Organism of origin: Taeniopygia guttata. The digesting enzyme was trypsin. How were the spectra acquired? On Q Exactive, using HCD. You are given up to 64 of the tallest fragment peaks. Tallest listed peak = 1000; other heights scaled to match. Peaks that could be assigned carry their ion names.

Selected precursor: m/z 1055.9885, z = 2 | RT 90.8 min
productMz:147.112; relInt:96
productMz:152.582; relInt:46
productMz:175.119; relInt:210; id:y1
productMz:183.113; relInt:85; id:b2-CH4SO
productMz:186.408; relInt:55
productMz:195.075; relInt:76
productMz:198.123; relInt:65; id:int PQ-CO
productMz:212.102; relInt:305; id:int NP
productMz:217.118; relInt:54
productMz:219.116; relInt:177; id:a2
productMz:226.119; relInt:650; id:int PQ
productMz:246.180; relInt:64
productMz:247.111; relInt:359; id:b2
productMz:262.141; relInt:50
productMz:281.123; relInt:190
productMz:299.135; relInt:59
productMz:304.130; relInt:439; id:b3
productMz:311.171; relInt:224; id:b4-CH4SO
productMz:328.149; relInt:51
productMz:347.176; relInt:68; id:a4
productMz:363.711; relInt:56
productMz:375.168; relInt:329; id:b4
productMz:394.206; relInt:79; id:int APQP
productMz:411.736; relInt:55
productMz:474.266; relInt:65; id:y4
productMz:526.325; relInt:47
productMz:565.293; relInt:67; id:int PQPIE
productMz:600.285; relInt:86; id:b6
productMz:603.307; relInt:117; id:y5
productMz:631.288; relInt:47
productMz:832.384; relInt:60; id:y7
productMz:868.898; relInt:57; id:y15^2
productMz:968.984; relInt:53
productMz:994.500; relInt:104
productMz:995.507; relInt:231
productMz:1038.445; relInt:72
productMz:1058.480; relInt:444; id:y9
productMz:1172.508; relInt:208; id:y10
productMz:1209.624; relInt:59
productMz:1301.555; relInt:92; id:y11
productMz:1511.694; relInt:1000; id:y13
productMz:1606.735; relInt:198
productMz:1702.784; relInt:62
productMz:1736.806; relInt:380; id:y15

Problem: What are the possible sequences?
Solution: M[Oxidation]VGAPQPIENPENDEGLER - 99%

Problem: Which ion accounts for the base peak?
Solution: It is y13 at m/z 1511.694: the last 13 residues (PIENPENDEGLER), charge 1+.

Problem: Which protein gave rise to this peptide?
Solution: Egg-white cystatin (LOC100190483, A0A674HJZ6), residues 32 to 50 (shared; other genes: 12).